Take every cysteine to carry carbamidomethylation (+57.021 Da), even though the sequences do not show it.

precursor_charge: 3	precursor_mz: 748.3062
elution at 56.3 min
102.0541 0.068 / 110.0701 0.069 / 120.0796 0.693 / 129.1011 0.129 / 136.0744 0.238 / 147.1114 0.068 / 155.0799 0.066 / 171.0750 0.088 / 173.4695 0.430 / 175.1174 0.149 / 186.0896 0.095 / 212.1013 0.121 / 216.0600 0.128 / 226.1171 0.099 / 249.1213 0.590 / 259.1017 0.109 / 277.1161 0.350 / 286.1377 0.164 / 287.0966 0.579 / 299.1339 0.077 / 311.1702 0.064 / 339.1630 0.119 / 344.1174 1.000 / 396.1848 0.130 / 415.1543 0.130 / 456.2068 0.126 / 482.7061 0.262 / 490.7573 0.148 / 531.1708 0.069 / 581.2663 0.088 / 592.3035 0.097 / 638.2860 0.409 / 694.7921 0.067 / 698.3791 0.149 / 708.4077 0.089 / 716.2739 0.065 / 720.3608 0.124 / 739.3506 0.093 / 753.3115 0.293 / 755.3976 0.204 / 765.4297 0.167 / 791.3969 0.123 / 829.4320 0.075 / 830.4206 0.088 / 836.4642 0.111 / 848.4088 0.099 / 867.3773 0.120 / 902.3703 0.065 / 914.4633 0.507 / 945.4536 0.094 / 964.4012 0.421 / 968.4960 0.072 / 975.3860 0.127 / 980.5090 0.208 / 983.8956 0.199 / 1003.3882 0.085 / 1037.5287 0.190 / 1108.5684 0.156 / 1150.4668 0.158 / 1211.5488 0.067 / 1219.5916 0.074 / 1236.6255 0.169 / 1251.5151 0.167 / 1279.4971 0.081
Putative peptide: FEYNDWHTGEPNN(+0.98)GGGYER [very strong, 99%]
Mods: deamidation on N13; Monoisotopic mass: 2241.8988 Da; Precursor mass error: -0.9 ppm; Intensity explained: 53%; Bonds covered: 10 of 18; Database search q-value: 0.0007; Organism: Labeo rohita; Neutral mass: 2241.897 Da; Order not shown by the fragments: F1-E2, N4-W6, T8-G9, P11-N12, G15-E18
What each peak is:
- imm. E, 102.05
- imm. H, 110.07
- imm. F, 120.08
- imm. Y, 136.07
- y1+, 175.12
- a2+, 249.12
- b2-H2O+, 259.10
- b2+, 277.12
- int(NN(+0.98)G), 287.10
- int(NN(+0.98)GG), 344.12
- y9++, 482.71
- y5+, 581.27
- y6+, 638.29
- y13++, 694.79
- y7+, 753.31
- y16++, 902.37
- y9+, 964.40
- y17-NH3++, 975.39
- y17++, 983.90
- b9+, 1150.47
- y12+, 1251.52
- b10+, 1279.50

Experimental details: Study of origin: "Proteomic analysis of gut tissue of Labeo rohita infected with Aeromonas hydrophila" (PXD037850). Source species: Labeo rohita. The sample: material: intestine tissue; treatment: vehicle (PBS injection); time: 48 hours post infection. Proteins were subjected to digestion with trypsin. Recorded with HCD fragmentation (instrument: Orbitrap Fusion).